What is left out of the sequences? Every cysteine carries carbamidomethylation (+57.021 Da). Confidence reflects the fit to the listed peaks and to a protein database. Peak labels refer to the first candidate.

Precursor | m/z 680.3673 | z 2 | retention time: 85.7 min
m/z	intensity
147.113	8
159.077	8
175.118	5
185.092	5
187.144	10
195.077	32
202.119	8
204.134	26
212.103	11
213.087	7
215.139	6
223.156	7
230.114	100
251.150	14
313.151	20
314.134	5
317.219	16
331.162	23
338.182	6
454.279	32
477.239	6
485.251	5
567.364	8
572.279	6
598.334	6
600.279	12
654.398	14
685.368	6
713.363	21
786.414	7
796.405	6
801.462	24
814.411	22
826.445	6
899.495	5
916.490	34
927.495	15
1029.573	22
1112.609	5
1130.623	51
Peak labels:
230.114 b2
1130.623 y10
916.490 y8
454.279 y4
204.134 y2
801.462 y7
331.162 b3
1029.573 y9
313.151 b3-H2O
317.219 y3
251.150 int(LH)
654.398 y6
212.103 b2-H2O
187.144 int(TL-CO)
147.113 y1
567.364 y5
202.119 a2
223.156 int(LH-CO)
213.087 b2-NH3
338.182 int(SLH)
215.139 int(TL)
1112.609 y10-H2O
485.251 int(FSLH)
314.134 b3-NH3
Candidate sequences:
1. TQTLDFSLHIGK [secure]
Modified residues: none
Error: +0.5 ppm
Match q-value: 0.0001
Order not shown by the fragments: T1-Q2

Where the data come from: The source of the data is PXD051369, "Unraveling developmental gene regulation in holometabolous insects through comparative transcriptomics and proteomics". The biological material was derived from Bombyx mori. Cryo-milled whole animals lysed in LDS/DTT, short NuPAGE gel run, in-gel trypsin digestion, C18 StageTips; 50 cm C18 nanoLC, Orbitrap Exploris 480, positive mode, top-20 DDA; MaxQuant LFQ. Sample details: material: whole animal; time: egg, freshly laid (white); stage: egg. Protease for the digest: trypsin. Spectra were acquired by HCD fragmentation; the instrument was Orbitrap Exploris 480.